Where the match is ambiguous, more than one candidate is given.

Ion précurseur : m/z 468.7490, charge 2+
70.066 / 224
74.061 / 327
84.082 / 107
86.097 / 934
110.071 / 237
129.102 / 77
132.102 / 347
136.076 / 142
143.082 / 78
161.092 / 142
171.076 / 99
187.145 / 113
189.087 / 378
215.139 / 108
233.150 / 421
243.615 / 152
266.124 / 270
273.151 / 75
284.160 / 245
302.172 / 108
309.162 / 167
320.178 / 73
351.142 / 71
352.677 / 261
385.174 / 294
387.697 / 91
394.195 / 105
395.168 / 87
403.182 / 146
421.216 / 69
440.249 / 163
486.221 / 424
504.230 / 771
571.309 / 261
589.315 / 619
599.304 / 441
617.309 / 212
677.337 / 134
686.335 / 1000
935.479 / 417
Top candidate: HQHTISTL, probability 0.99
Calculated mass: 935.4825 Da
Mass error: +1.0 ppm
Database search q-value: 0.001
From protein: Gem-associated protein 5 (GEMIN5, Q8TEQ6)
Location: 108-115
Protein's organism: Homo sapiens
Measured neutral mass: 935.483 Da
Fragment ions: y1 132.102, y2 233.150, y3 320.178, b2 266.124, b3 403.182, b4 504.230, b5 617.309, b5++ 309.162, b6++ 352.677, y2-H2O 215.139, y3-H2O 302.172, b3-H2O 385.174, b4-H2O 486.221, b4-H2O++ 243.615, b5-H2O 599.304, b6-H2O 686.335, b7-H2O++ 394.195, internal-ST-CO 161.092, internal-ST-H2O 171.076, internal-ST 189.087, imm T 74.061, imm L/I 86.097, imm H 110.071

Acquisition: The sample comes from Homo sapiens. Conditions of this sample: extract: MHC class I immunoprecipitated peptides. Peptides analyzed as is, no protease digest. Instrument used: orbitrap.